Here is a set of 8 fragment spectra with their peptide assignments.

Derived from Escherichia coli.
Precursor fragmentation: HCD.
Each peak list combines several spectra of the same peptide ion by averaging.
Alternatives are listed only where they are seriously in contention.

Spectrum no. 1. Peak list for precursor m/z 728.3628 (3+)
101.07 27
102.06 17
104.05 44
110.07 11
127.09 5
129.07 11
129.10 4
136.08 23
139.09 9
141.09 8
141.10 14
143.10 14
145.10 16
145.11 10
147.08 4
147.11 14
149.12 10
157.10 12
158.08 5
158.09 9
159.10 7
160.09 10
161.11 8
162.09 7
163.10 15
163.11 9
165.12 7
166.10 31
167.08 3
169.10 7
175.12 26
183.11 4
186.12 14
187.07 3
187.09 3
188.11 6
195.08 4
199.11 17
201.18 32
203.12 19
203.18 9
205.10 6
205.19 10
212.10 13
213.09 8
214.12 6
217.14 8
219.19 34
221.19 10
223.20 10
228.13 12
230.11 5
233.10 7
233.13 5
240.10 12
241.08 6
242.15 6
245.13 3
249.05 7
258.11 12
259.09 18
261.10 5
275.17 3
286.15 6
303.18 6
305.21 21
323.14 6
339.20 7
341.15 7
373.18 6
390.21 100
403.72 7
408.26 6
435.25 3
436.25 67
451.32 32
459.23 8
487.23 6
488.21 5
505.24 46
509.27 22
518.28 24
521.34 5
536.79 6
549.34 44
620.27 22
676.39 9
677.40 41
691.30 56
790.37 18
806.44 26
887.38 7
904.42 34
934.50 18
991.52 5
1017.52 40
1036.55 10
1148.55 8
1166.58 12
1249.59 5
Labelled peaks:
  175.12 y1
  303.18 y3
  390.21 y4
  505.24 y5
  620.27 y6
  691.30 y7
  790.37 y8
  904.42 y9
  1148.55 y11
  1249.59 y12
  436.25 b1
  549.34 b2
  677.40 b3
  806.44 b4
  934.50 b5
  1166.58 b7
  158.09 y1-NH3
  286.15 y3-NH3
  373.18 y4-NH3
  487.23 y5-H2O
  488.21 y5-NH3
  887.38 y9-NH3
  408.26 a1
  521.34 a2
  129.07 int(GA)
  186.12 int(NV-CO)
  187.07 int(AD)
  205.10 int(TM-CO)
  212.10 int(QT-H2O)
  214.12 int(NV)
  217.14 int(ML-CO)
  228.13 int(LN)
  230.11 int(QT)
  233.10 int(TM)
  240.10 int(QE-H2O)
  242.15 int(IQ)
  245.13 int(ML)
  258.11 int(QE)
  101.07 imm. Q
  102.06 imm. E
  104.05 imm. M
  305.21 tag ion
Top candidate: [iTRAQ8plex]-MIQEQTMLNVADN[Deamidated]SGAR (secure)
Protein: Large ribosomal subunit protein uL14 (rplN, P0ADY3)
Location: 1-17

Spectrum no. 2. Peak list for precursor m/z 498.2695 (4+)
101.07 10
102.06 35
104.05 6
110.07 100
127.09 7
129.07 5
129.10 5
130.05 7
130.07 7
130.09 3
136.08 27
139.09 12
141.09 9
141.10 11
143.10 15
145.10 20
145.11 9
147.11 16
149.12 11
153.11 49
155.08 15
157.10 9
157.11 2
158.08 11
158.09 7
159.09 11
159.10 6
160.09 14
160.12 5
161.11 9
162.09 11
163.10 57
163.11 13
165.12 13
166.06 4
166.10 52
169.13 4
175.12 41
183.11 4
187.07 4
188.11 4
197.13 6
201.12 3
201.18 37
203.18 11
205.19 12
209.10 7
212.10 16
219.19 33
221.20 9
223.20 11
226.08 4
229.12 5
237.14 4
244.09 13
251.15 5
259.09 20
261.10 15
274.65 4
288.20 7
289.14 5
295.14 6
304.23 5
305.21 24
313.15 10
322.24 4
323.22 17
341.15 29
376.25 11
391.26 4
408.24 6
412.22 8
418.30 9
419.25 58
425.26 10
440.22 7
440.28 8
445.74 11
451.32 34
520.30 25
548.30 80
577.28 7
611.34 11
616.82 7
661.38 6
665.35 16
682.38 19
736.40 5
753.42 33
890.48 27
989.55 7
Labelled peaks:
  175.12 y1
  288.20 y2
  425.26 y3
  611.34 y4
  682.38 y5
  753.42 y6
  890.48 y7
  445.74 y7^2+
  989.55 y8
  616.82 y11^2+
  665.35 y12^2+
  419.25 b1
  548.30 b2
  661.38 b3
  157.11 y1-H2O
  158.09 y1-NH3
  408.24 y3-NH3
  736.40 y6-NH3
  391.26 a1
  520.30 a2
  212.10 int(PGG)
  226.08 int(GGE-H2O)
  244.09 int(GGE)
  341.15 int(PGGE)
  440.22 int(PGGEV)
  577.28 int(PGGEVH)
  102.06 imm. E
  110.07 imm. H
  159.09 imm. W
  305.21 tag ion
Top candidate: [iTRAQ8plex]-NELPGGEVHAAWHLR (secure)
Protein: Probable ketoamine kinase YniA (yniA, P77739)
Location: 22-36

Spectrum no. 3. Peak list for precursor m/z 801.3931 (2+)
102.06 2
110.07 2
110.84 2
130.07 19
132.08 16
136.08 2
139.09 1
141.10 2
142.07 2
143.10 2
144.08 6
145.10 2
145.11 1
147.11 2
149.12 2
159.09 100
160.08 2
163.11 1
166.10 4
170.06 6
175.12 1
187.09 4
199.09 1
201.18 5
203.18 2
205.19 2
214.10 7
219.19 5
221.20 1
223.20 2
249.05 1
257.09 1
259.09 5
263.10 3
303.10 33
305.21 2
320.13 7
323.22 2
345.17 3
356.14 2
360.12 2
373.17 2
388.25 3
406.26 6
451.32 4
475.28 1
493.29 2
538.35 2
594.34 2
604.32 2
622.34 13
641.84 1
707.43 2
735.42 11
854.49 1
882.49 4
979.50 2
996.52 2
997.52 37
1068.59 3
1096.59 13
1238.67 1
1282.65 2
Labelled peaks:
  320.13 y2
  406.26 b1
  493.29 b2
  622.34 b3
  735.42 b4
  882.49 b5
  997.52 b6
  1096.59 b7
  1282.65 b8
  475.28 b2-H2O
  604.32 b3-H2O
  979.50 b6-H2O
  594.34 a3
  707.43 a4
  854.49 a5
  1068.59 a7
  263.10 int(FD)
  345.17 int(WW-CO)
  373.17 int(WW)
  102.06 imm. E
  159.09 imm. W
  305.21 tag ion
Top candidate: [iTRAQ8plex]-TSELFDVWWD (secure)
Protein: Uncharacterized protein YggL (yggL, P38521)
Location: 99-108

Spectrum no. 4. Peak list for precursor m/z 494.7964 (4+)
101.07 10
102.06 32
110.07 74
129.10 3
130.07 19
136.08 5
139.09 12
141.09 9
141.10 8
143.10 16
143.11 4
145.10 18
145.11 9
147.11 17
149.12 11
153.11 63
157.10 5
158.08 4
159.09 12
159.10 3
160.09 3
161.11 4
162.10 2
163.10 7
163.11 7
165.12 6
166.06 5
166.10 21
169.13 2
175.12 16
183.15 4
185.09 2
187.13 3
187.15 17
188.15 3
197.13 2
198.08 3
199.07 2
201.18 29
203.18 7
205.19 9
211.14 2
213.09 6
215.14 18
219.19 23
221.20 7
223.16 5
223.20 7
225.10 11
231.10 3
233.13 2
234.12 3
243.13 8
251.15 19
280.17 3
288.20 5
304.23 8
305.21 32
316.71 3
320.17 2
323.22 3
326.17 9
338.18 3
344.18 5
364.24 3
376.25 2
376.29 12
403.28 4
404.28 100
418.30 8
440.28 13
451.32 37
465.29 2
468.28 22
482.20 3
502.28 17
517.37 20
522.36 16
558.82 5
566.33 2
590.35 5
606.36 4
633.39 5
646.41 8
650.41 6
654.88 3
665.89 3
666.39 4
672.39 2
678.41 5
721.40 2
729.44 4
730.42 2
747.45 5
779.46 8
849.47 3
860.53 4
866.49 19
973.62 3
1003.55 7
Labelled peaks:
  451.32 y1
  522.36 y2
  650.41 y3
  779.46 y4
  866.49 y5
  1003.55 y6
  502.28 y6^2+
  558.82 y7^2+
  665.89 y9^2+
  404.28 b1
  517.37 b2
  646.41 b3
  747.45 b4
  860.53 b5
  973.62 b6
  633.39 y3-NH3
  849.47 y5-NH3
  606.36 y8-H2O^2+
  721.40 y10-H2O^2+
  729.44 b4-H2O
  590.35 b8-H2O^2+
  654.88 b9-H2O^2+
  376.29 a1
  320.17 int(LHS-H2O)
  326.17 int(LET-H2O)
  338.18 int(LHS)
  344.18 int(LET)
  364.24 int(ILH)
  465.29 int(TILH)
  482.20 int(HSEQ)
  101.07 imm. Q
  102.06 imm. E
  110.07 imm. H
  305.21 tag ion
  666.39 y9^2+ iso1
Top candidate: [iTRAQ8plex]-VLETILHSEQAK[iTRAQ8plex] (secure)
Protein: Selenide, water dikinase (selD, P16456)
Location: 25-36

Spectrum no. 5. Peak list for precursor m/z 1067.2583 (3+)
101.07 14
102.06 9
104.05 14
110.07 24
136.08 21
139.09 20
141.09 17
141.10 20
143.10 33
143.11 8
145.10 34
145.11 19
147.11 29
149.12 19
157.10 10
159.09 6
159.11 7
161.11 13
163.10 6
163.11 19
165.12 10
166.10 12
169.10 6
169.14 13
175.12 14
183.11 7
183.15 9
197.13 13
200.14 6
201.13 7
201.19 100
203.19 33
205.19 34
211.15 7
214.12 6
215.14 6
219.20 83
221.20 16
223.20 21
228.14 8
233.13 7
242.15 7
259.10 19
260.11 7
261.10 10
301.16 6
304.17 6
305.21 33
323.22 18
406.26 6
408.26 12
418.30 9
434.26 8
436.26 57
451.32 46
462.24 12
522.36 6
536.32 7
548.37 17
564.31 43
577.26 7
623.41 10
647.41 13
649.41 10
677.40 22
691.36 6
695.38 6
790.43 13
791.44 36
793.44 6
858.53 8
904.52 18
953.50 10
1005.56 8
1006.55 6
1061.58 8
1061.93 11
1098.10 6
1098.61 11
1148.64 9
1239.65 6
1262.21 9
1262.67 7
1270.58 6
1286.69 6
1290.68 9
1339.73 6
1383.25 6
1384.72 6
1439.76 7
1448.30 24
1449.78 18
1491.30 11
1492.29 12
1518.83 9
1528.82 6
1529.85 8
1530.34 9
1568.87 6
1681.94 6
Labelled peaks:
  451.32 y1
  522.36 y2
  623.41 y3
  1568.87 y11
  1681.94 y12
  1098.10 y17^2+
  1148.64 y18^2+
  1262.21 y20^2+
  436.26 b1
  564.31 b2
  677.40 b3
  791.44 b4
  904.52 b5
  1005.56 b6
  1290.68 b9
  1518.83 b11
  1239.65 b19^2+
  1339.73 b21^2+
  408.26 a1
  536.32 a2
  649.41 a3
  1262.67 a9
  1061.58 parent-NH3^3+
  101.07 imm. Q
  102.06 imm. E
  104.05 imm. M
  305.21 tag ion
  1006.55 b6 iso1
  1061.93 parent-NH3^3+ iso1
  1098.61 y17^2+ iso1
Top candidate: [iTRAQ8plex]-MQLNITGNNVEITEALREFVTAK[iTRAQ8plex] (secure)
Protein: Ribosome hibernation promoting factor (hpf, P0AFX0)
Location: 1-23

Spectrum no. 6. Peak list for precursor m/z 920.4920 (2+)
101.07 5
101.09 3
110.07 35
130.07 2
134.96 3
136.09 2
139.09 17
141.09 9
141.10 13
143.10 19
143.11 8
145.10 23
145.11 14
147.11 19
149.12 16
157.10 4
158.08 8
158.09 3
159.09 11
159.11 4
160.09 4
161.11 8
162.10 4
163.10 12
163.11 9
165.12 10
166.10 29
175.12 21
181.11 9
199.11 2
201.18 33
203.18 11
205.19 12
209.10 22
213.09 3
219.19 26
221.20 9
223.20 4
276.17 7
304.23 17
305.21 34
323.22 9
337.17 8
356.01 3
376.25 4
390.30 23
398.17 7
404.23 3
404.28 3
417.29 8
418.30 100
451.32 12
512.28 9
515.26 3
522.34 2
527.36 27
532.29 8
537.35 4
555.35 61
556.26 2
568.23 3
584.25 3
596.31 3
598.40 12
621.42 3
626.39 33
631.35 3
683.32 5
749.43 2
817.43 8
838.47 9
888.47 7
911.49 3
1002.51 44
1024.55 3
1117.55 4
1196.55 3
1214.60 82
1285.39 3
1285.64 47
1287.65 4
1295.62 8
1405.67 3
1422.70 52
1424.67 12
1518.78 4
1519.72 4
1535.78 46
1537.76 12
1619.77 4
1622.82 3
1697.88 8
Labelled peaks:
  175.12 y1
  276.17 y2
  404.23 y3
  532.29 y4
  631.35 y5
  817.43 y6
  888.47 y7
  1002.51 y8
  1117.55 y9
  1214.60 y10
  1285.64 y11
  1422.70 y12
  418.30 b1
  555.35 b2
  626.39 b3
  838.47 b5
  512.28 b7^2+
  158.09 y1-NH3
  515.26 y4-NH3
  1196.55 y10-H2O
  1405.67 y12-NH3
  537.35 b2-H2O
  596.31 b8-H2O^2+
  390.30 a1
  527.36 a2
  598.40 a3
  911.49 parent-H2O^2+
  181.11 int(HA-CO)
  209.10 int(HA)
  213.09 int(PD)
  398.17 int(APDN)
  584.25 int(PDNAW)
  683.32 int(PDNAWV)
  101.07 imm. Q
  110.07 imm. H
  159.09 imm. W
  305.21 tag ion
Top candidate: [iTRAQ8plex]-LHAPDNAWVQQTR (secure)
Protein: Glucans biosynthesis protein G (mdoG, P33136)
Location: 394-406

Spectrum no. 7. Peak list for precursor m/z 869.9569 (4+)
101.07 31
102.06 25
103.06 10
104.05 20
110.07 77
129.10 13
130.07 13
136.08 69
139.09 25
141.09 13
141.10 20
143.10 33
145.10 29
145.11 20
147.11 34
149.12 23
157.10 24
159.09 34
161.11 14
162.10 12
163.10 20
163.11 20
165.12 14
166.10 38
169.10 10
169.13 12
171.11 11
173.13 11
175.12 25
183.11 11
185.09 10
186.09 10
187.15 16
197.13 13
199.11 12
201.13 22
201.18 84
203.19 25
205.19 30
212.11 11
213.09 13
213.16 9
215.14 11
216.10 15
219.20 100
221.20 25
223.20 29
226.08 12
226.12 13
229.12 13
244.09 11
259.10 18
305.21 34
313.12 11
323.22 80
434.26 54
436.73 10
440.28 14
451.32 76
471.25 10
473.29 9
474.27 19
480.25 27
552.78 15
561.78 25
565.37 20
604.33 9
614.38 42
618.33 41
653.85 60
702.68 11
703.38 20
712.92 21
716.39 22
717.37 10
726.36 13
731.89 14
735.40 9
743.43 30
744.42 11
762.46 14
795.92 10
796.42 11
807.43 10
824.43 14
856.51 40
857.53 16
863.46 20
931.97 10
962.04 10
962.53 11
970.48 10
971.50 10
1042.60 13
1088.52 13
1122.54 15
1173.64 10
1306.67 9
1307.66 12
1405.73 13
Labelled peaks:
  175.12 y1
  473.29 y4
  717.37 y6
  1122.54 y9
  561.78 y9^2+
  712.92 b7^2+
  762.46 b8^2+
  962.04 b12^2+
  552.78 y9-H2O^2+
  101.07 imm. Q
  102.06 imm. E
  136.08 imm. Y
  159.09 imm. W
  305.21 tag ion
Top candidate: [iTRAQ8plex]-K[iTRAQ8plex]FITPDNVQN[Deamidated]GVVFWNQYEDALNR (probable)
Protein: Membrane-bound lytic murein transglycosylase B (mltB, P41052)
Location: 120-143

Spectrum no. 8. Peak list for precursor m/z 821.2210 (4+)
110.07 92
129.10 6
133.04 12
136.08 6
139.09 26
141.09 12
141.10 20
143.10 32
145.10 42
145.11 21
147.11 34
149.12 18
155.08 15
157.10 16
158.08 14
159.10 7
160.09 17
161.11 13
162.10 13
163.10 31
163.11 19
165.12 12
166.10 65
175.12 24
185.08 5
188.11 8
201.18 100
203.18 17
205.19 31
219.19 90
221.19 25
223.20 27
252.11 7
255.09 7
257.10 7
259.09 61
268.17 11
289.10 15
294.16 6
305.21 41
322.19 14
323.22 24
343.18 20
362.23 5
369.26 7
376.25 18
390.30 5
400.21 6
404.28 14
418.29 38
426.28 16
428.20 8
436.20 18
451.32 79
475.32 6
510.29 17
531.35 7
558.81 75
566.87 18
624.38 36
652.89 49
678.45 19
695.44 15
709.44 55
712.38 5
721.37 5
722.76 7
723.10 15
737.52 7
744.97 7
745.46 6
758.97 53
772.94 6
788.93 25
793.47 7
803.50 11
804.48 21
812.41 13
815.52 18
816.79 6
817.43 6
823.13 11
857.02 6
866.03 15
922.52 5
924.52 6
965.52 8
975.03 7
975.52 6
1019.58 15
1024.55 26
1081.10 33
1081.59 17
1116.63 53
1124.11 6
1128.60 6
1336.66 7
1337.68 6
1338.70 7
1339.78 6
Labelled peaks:
  451.32 y1
  678.45 y4
  793.47 y5
  922.52 y6
  1019.58 y7
  510.29 y7^2+
  1116.63 y8
  558.81 y8^2+
  737.52 b1
  369.26 b1^2+
  426.28 b3^2+
  531.35 b5^2+
  566.87 b6^2+
  624.38 b7^2+
  652.89 b8^2+
  709.44 b9^2+
  758.97 b10^2+
  815.52 b11^2+
  866.03 b12^2+
  722.76 b16^3+
  857.02 b12-H2O^2+
  268.17 int(GPL)
  436.20 int(PSHN)
  110.07 imm. H
  305.21 tag ion
  723.10 b16^3+ iso1
Top candidate: [iTRAQ8plex]-K[iTRAQ8plex]GGPLADGIVITPSHNPPEDGGIK[iTRAQ8plex] (secure)
Protein: Phosphoglucomutase (pgm, P36938)
Location: 133-156